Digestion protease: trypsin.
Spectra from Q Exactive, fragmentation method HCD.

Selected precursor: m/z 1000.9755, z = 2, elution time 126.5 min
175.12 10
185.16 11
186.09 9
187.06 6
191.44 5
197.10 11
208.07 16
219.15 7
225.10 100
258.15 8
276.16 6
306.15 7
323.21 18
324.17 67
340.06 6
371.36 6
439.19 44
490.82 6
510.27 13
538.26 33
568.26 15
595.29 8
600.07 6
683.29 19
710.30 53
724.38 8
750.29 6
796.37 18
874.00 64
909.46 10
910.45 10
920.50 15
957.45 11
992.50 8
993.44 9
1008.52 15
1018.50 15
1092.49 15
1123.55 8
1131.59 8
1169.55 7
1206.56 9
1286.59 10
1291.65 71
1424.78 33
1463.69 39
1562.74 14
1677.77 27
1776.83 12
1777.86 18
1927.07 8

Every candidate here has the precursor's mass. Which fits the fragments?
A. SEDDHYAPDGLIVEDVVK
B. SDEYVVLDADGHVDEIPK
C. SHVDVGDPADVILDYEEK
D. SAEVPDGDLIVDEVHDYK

C = SHVDVGDPADVILDYEEK. The counts of b and y ions that match are 1 for A, 1 for B, 21 for C and 1 for D.

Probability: 0.99
Fragment matches: 197.10 [a2] | 225.10 [b2] | 258.15 [y2-18] | 276.16 [y2] | 306.15 [b3-18] | 324.17 [b3] | 439.19 [b4] | 510.27 [a5] | 538.26 [b5] | 568.26 [y4] | 595.29 [b6] | 683.29 [y5] | 710.30 [b7] | 796.37 [y6] | 909.46 [y7] | 957.45 [y17^2] | 993.44 [b10] | 1008.52 [y8] | 1092.49 [b11] | 1123.55 [y9] | 1291.65 [y11] | 1463.69 [y13] | 1562.74 [y14] | 1677.77 [y15] | 1776.83 [y16]